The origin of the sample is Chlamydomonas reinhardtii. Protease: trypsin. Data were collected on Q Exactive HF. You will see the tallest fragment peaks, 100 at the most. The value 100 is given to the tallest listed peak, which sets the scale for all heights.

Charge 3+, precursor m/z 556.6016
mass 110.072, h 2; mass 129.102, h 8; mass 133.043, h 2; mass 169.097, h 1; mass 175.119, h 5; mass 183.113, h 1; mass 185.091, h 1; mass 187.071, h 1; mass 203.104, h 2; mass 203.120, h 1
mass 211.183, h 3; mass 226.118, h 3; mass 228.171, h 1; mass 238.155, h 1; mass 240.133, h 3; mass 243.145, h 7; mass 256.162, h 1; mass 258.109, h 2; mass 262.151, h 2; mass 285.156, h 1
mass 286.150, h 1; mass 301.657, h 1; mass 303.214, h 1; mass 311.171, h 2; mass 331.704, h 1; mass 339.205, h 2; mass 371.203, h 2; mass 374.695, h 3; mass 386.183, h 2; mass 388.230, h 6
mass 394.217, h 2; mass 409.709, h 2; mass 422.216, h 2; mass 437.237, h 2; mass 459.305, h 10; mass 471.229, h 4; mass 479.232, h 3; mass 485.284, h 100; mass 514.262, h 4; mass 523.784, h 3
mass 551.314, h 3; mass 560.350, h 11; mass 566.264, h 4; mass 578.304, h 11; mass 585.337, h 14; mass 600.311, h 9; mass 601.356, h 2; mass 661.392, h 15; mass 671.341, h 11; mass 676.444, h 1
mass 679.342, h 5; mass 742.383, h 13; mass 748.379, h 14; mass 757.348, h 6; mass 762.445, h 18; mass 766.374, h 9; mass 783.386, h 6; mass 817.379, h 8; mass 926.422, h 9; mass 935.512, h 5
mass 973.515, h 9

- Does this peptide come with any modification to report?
  Yes (carbamidomethylation on C9).

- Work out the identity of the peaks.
  175.119	y1 +R
388.230	y4 +GGV
485.284	y5 +P
243.145	y5^2
600.311	y6 +D
671.341	y7 +A
742.383	y8 +A
285.156	b3 +LGN
422.216	b4 +H
479.232	b5 +G
578.304	b6 +V
679.342	b7 +T
766.374	b8 +S
926.422	b9 +C(+57.02)
371.203	y4-17
748.379	b8-18
374.695	b8-18^2
394.217	a4
187.071	AD internal
258.109	AAD internal
311.171	PGGV internal
110.072	Imm-H
133.043	Imm-C(cam)

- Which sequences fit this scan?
  LGNHGVTSC(+57.02)AADPGGVR
Probability: 99%
Next best: nothing close

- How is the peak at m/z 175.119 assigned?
  Ion y1 is the peak at m/z 175.119: the last residue (R), charge 1+.